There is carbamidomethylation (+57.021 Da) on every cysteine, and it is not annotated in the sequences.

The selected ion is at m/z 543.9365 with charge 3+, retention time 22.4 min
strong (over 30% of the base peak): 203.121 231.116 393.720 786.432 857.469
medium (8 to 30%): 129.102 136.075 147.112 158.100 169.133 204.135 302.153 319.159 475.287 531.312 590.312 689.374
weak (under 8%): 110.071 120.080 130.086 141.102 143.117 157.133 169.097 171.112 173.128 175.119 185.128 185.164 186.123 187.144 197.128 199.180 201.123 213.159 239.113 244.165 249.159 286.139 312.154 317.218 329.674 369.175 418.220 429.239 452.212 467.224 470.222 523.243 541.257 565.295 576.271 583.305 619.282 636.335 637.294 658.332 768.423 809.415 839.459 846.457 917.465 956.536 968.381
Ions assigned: {"147.112": "y1 +K", "204.135": "y2 +G", "319.159": "y3 +D", "531.312": "y5 +IV", "846.457": "y8 +DSI", "239.113": "b2 +HT", "467.224": "b4 +VE", "129.102": "y1-H2O", "130.086": "y1-NH3", "186.123": "y2-H2O", "637.294": "b6-H2O", "110.071": "H immonium"}
Peptide: HTVESTEDSIIVDGK, probable
Chemical formula: C68H112N18O28
Calculated mass: 1628.7893 Da
Precursor mass error: -1.0 ppm
Share of listed intensity explained: 15%
Further peaks fit a co-eluting peptide: MVAPVDGTIGK [z=2] - b2 231.116, b3 302.153, y3 317.218, y5 475.287, y6 590.312, y8 786.432, y9 857.469, y10 956.536

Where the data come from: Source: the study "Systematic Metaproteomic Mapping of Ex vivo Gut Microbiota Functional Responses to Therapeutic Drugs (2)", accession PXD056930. Sample conditions: organism: human gut metagenome; material: feces (ex vivo cultured gut microbiota). Proteins were subjected to digestion with trypsin. Peptides were fragmented with HCD and the spectra were recorded on Orbitrap Exploris 480.